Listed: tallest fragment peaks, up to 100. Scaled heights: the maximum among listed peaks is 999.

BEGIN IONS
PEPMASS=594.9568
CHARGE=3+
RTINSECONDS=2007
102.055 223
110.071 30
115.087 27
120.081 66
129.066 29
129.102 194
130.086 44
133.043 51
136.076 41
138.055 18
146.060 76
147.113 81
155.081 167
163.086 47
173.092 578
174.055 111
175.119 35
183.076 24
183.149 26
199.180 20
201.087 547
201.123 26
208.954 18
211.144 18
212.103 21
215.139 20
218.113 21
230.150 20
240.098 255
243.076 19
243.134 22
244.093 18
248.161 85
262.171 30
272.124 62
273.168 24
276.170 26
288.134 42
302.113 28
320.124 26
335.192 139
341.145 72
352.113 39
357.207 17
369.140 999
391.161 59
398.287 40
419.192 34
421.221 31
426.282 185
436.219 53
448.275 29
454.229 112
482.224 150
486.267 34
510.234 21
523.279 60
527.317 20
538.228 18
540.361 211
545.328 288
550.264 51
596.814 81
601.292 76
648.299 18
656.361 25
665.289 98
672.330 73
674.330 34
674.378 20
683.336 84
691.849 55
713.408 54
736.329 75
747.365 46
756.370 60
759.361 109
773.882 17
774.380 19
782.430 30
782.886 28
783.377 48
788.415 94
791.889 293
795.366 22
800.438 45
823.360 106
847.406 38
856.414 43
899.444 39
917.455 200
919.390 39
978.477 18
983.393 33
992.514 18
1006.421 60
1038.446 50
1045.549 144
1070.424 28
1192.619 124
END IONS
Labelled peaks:
ion	m/z
E immonium	102.055
F immonium	120.081
y1-H2O	129.102
y1-NH3	130.086
y1	147.113
a2	173.092
b2-H2O	183.076
PL-CO internal	183.149
b2	201.087
LS internal	201.123
PL internal	211.144
y2-H2O	230.150
EN internal	244.093
y2	248.161
b3	272.124
y5^2	273.168
FK internal	276.170
EW(+3.99)-H2O internal	302.113
EW(+3.99) internal	320.124
y3	335.192
NEP internal	341.145
AEW(+3.99) internal	391.161
y4	448.275
NEPL internal	454.229
y9^2	523.279
y5-H2O	527.317
AEW(+3.99)F internal	538.228
y5	545.328
y10^2	596.814
y6-H2O	656.361
y11-NH3^2	683.336
y11^2	691.849
y12-H2O^2	747.365
y12^2	756.370
y13-H2O^2	782.886
y13-NH3^2	783.377
y7	788.415
y13^2	791.889
y14-H2O^2	847.406
y14^2	856.414
y8-H2O	899.444
y8	917.455
y9	1045.549
y10	1192.619
First choice: AEAEW(+3.99)FKENEPLSTK [0.90]
Mods: oxidation to kynurenine on W5
Calculated monoisotopic mass: 1781.8472 Da
Explained intensity: 52%
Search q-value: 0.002
Stretches of unproven order: N9-E10

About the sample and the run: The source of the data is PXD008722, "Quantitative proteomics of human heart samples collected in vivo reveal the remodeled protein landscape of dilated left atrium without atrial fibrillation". The sample was sourced from Homo sapiens. Peptides were generated by digestion with trypsin. Measured on Q Exactive (HCD).